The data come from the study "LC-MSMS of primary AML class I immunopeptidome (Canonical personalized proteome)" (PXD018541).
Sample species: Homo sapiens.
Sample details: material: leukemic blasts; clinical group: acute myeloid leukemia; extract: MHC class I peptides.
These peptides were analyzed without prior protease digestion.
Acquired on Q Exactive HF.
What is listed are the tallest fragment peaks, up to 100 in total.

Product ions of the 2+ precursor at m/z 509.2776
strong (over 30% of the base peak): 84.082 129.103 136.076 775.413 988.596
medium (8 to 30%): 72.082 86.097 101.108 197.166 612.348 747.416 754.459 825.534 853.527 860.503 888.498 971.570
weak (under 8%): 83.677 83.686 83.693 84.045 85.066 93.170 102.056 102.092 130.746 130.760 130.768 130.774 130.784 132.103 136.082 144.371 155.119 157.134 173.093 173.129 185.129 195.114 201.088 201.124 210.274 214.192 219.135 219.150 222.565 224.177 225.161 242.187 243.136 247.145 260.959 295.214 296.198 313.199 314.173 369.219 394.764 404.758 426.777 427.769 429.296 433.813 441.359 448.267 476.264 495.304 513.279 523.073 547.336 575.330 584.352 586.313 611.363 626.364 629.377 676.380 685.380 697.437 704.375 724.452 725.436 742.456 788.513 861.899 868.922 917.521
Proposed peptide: ELAEVKDTL (confident)
Modifications: none; Mass error: +1.6 ppm; Intensity explained: 19%; Species: Homo sapiens
Annotated peaks:
y7: 775.413
y8: 888.498
imm. L/I: 86.097
imm. V: 72.082
imm. K: 101.108
y5: 575.330
y6: 704.375
a1: 102.056
y4: 476.264
imm. E-18: 84.045
y1: 132.103
b2: 243.136
b3: 314.173